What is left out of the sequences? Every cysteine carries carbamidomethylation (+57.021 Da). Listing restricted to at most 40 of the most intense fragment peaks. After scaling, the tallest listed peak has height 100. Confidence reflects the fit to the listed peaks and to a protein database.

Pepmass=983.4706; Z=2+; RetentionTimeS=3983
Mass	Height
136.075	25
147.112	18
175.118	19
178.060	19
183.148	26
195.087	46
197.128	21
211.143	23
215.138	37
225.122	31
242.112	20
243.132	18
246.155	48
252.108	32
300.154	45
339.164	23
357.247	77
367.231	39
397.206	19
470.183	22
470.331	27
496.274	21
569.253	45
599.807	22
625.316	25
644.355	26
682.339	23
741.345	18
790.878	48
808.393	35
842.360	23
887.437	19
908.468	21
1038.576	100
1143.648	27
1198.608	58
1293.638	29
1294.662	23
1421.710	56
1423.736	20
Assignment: unknown

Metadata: The material is from Homo sapiens. Experimental condition: material: saliva. Proteolysis: trypsin. Mass spectrometer Q Exactive, fragmentation HCD.